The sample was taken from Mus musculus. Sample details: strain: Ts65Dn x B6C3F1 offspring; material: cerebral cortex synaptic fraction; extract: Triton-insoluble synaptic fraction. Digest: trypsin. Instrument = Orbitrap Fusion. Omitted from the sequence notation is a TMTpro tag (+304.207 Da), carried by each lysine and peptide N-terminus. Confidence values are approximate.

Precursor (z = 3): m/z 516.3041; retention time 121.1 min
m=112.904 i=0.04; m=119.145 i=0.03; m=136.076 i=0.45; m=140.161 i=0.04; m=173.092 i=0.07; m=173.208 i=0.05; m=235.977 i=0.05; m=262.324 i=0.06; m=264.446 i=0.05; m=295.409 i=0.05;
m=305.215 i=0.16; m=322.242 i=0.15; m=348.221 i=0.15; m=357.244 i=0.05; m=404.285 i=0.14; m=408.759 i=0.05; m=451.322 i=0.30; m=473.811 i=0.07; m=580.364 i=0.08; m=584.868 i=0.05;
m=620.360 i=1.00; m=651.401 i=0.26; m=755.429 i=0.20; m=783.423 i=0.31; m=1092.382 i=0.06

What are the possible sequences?
VTDYIAEK (confidence 99%)

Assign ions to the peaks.
* 451.32 = y1 +K
* 580.36 = y2 +E
* 651.40 = y3 +A
* 404.29 = b1 +V
* 620.36 = b3 +TD
* 783.42 = b4 +Y
* 755.43 = a4
* 136.08 = Y immonium
* 305.22 = whole tag